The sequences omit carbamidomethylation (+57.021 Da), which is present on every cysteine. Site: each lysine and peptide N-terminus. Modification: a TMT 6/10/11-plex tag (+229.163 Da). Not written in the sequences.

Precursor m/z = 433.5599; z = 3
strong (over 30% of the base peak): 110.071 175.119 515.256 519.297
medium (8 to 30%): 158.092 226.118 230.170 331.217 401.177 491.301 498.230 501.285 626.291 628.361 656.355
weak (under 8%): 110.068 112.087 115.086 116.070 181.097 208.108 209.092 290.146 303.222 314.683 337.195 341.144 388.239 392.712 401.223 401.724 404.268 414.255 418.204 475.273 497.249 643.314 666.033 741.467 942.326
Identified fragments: 175.119: y1 +R; 290.146: y2 +D; 418.204: y3 +Q; 515.256: y4 +P; 643.314: y5 +Q; 331.217: b1 +T; 519.297: b3 +TS; 656.355: b4 +H; 392.712: b5^2 +Q; 158.092: y1-17; 401.177: y3-17; 497.249: y4-18; 498.230: y4-17; 626.291: y5-17; 414.255: b2-18; 501.285: b3-18; 303.222: a1; 404.268: a2; 491.301: a3; 628.361: a4; 226.118: internal-QP; 341.144: internal-PQD; 110.071: imm(H); 112.087: imm(R-17); 230.170: whole tag
Best candidate: TTSHQPQDR, 99%
PTMs: only the fixed ones
Formula: C50[13C]4H88N17[15N]O19
Calculated mass: 1297.6578 Da
Precursor error: +0.1 ppm
Share of listed intensity explained: 85%
Cleavages seen: 7 of 8
Protein match: Equilibrative nucleoside transporter 1 (SLC29A1, Q99808)
Location: 2-10
Taxon: Homo sapiens
Neutral mass: 1297.658 Da

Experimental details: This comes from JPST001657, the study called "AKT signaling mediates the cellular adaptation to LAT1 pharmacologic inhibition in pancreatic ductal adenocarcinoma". The material is from Homo sapiens. The study asks how pancreatic cancer cells adapt to pharmacologic inhibition of the amino acid transporter LAT1. MIA PaCa-2 cells were treated with the LAT1 inhibitor JPH203, and a second experiment combined it with the AKT inhibitor MK-2206. Each experiment is one TMT-multiplexed set: the phosphoproteomics set was enriched by IMAC and run as several fractions, and the combination set was run as two runs. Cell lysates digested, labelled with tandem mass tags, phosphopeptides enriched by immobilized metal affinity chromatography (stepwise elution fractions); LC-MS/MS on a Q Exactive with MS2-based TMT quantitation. Protease: trypsin. Instrument used: Q Exactive.